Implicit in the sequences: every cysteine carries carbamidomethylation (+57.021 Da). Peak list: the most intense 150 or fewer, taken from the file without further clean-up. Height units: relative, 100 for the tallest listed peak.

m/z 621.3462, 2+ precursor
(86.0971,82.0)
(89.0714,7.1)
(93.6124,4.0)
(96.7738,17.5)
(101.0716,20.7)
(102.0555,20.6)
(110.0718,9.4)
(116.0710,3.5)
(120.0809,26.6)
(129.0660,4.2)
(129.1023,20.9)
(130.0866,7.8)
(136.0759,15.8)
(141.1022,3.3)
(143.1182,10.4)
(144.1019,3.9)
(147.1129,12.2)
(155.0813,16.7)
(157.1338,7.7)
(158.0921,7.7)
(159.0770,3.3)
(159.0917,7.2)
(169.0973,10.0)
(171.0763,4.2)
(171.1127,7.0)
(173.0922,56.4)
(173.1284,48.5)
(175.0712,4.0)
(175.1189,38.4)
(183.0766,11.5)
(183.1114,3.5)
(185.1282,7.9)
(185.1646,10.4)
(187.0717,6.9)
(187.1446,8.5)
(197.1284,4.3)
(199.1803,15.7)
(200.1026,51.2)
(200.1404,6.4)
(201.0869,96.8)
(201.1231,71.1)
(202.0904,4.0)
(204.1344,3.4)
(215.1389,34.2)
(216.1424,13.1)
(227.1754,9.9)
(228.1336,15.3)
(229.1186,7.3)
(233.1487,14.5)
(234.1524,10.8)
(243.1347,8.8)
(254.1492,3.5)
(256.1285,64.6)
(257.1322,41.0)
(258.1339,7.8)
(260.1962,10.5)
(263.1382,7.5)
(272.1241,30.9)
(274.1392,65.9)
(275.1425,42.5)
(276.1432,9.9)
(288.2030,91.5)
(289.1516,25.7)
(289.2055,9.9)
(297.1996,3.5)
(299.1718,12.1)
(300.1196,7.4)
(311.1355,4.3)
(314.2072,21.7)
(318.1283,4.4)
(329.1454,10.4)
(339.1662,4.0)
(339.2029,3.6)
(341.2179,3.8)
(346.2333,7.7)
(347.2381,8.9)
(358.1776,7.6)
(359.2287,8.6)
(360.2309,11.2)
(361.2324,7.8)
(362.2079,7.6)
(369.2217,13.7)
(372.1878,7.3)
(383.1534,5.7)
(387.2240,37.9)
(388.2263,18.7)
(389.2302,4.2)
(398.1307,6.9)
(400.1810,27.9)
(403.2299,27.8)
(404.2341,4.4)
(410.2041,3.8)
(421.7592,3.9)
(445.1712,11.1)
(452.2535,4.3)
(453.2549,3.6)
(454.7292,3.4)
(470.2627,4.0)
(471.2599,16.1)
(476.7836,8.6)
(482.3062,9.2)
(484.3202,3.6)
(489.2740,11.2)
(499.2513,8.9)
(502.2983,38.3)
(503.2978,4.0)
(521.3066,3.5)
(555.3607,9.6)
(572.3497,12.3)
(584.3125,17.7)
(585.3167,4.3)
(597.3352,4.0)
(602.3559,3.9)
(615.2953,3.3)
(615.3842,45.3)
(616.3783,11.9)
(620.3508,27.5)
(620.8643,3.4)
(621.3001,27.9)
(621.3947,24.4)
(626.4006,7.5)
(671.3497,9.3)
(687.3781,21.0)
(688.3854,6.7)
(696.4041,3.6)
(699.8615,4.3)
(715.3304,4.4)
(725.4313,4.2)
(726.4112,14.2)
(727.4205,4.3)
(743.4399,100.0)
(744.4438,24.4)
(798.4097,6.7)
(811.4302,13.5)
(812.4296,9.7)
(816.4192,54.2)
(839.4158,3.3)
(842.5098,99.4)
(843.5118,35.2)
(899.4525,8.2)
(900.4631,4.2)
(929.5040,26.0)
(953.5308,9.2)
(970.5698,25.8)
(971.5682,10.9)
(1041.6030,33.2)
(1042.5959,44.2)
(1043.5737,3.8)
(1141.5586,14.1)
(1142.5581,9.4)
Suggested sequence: AEAQVQLVDLR
Posterior probability: 0.99
Other candidates: none in contention
Modified residues: none | Calculated monoisotopic mass: 1240.6776 Da | Explained intensity: 47% | Backbone bonds with an ion: 9 of 10 | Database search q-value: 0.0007 | Order taken from the database: A1-E2
Matched peaks: 86.0971: immonium L/I, 101.0716: immonium Q, 102.0555: immonium E, 158.0921: y1-NH3, 173.0922: a2, 175.1189: y1, 183.0766: b2-H2O, 200.1026: int(AQ), 200.1404: int(QV-CO), 201.0869: b2, 201.1231: int(DL-CO), 202.0904: b2 iso1, 228.1336: int(QV), 229.1186: int(DL), 272.1241: b3, 288.2030: y2, 289.2055: y2 iso1, 299.1718: int(AQV), 311.1355: int(EAQ-H2O), 329.1454: int(EAQ), 341.2179: int(VQL), 372.1878: a4, 383.1534: b4-NH3, 400.1810: b4, 403.2299: y3, 404.2341: y3 iso1, 421.7592: y7^2, 471.2599: a5, 476.7836: y8-H2O^2, 499.2513: b5, 502.2983: y4, 503.2978: y4 iso1, 521.3066: y9^2, 615.3842: y5, 725.4313: y6-H2O, 726.4112: y6-NH3, 727.4205: y6-NH3 iso1, 743.4399: y6, 744.4438: y6 iso1, 842.5098: y7, 843.5118: y7 iso1, 970.5698: y8, 971.5682: y8 iso1, 1041.6030: y9

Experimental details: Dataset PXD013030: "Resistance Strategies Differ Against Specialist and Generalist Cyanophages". Sample details: organism: Synechococcus; treatment: cyanophage infection. Proteins were subjected to digestion with trypsin. Mass spectrometer Q Exactive, fragmentation HCD.